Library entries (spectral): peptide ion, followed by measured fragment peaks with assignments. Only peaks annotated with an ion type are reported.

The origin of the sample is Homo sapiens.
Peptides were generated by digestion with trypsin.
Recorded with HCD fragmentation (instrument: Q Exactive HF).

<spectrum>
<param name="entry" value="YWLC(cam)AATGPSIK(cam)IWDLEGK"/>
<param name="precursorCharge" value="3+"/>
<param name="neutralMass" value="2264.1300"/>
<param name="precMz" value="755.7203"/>
<m_z>159.092 173.129 183.113 186.124 201.123 204.080 204.134 232.075 274.122 303.112 315.166 322.155 333.176 345.159 350.150 404.159 416.196 446.261 483.292 561.287 600.315 671.872 700.382 747.365 750.906 751.408 786.426 821.943 842.444 860.451 892.956 901.961 958.506 1045.566 1158.645 1245.688 1342.733 1399.759 1500.808 1571.844</m_z>
<h>28.86 16.85 7.28 15.92 8.71 12.43 39.55 18.65 19.87 26.64 12.79 99.27 13.37 18.85 100.00 5.17 6.92 24.52 6.07 19.79 8.05 21.13 28.42 37.18 19.59 19.76 18.77 13.13 5.85 30.35 6.57 13.40 8.65 33.89 10.11 7.75 26.29 31.86 19.54 10.39</h>
<ion>"immonium W" "int. SI-CO" "int. SI-H2O" "y2-H2O" "int. SI" "int. C(cam)A-CO" "y2" "int. C(cam)A" "int. LC(cam)" "int. C(cam)AA" "y3-H2O" "a2" "y3" "int. LC(cam)A" "b2" "int. C(cam)AAT" "int. LC(cam)AA" "y4" "int. PSIK(cam)" "y5" "int. K(cam)IWD" "y11++" "y12++" "y6" "y13++" "y13++ 13C" "y14++" "y15++" "y7-H2O" "y7" "y16-H2O++" "y16++" "y17++" "y8" "y9" "y10" "y11" "y12" "y13" "y14"</ion>
</spectrum>
Assignment confidence: 90%

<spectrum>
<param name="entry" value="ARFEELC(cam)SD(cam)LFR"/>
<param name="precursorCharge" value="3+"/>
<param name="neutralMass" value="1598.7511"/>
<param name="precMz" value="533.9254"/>
<m_z>120.081 133.043 158.093 175.119 211.120 305.161 322.187 435.274 476.261 504.256 605.302 607.319 633.298 694.352 718.390 746.379 854.379</m_z>
<h>18.03 20.26 6.51 29.30 9.47 9.09 20.48 17.33 8.31 30.27 25.44 25.42 100.00 85.11 15.45 37.33 44.85</h>
<ion>"immonium F" "immonium C(cam)" "y1-NH3" "y1" "b2-NH3" "y2-NH3" "y2" "y3" "a4" "b4" "a5" "y4" "b5" "y5" "a6" "b6" "y6"</ion>
</spectrum>
Assignment confidence: 90%